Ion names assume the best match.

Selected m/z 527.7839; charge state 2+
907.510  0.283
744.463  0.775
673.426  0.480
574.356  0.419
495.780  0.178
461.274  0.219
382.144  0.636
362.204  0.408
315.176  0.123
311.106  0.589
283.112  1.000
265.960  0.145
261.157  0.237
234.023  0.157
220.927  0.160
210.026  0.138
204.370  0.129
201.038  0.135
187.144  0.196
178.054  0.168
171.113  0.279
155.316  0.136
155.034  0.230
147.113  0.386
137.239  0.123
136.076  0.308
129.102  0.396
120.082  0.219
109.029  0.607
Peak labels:
147.113,y1
261.157,y3
362.204,y4
461.274,y5
574.356,y6
673.426,y7
744.463,y8
311.106,b2
382.144,b3
129.102,y1-H2O
283.112,a2
171.113,int. AV
136.076,Imm-Y
Plausible peptides:
- M(ox)YAVIVTGGK - near certain
Formula: C47H79N11O14S
Theoretical neutral mass: 1053.5529 Da
Precursor mass error: +0.4 ppm
Matched intensity: 66%
Cleavages seen: 7 of 9
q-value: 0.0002

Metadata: Cleavage enzyme: trypsin. Instrument for these spectra: Orbitrap Fusion. These are deconvoluted peaks, so an ion of higher charge, the precursor included, can appear at its 1+ m/z.